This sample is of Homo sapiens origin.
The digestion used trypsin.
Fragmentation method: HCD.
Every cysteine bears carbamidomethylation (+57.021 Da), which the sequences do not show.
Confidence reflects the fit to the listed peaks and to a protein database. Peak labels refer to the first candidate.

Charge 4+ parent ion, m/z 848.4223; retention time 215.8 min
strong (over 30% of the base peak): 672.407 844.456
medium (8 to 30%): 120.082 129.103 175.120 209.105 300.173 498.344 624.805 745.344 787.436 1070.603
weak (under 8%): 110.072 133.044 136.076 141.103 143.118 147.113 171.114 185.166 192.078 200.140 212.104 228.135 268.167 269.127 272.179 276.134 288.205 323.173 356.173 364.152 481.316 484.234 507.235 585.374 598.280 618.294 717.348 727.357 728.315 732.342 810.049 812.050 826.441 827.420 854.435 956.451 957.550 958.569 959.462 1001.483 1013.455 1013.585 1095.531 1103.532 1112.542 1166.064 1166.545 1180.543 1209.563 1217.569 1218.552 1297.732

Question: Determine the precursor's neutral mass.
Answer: Multiplying (m/z − 1.00728) by 4 gives a neutral mass of 3389.660 Da.

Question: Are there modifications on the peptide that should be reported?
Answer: No modification to report.

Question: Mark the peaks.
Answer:
mz,ion
110.072,imm H
120.082,imm F
133.044,imm C(cam)
143.118,IG-28 internal
171.114,IG internal
175.120,y1
200.140,LN-28 internal
209.105,b2
212.104,PN internal
228.135,LN internal
269.127,PNG internal
276.134,FQ internal
288.205,y2
356.173,b3
364.152,TDF internal
481.316,y4-17
484.234,b4
498.344,y4
507.235,b9^2
585.374,y5
598.280,b5
672.407,y6
717.348,a6
728.315,b6-17
745.344,b6
787.436,y7
812.050,b21^3
826.441,y8-18
827.420,y8-17
844.456,y8
956.451,b8
957.550,y9
1013.455,b9
1103.532,b19^2
1112.542,b10
1217.569,b21^2

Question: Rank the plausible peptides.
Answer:
1. AHFQNFPNGVTDFIKSECLNNIGDSSPLIR, probability 99%

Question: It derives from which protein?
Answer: Transportin-1 (TNPO1, Q92973), residues 86 to 115.

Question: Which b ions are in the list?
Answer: b2, b3, b4, b5, b6, b8, b9, b10, b19 and b21.

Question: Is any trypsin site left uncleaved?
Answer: 1, located after K15.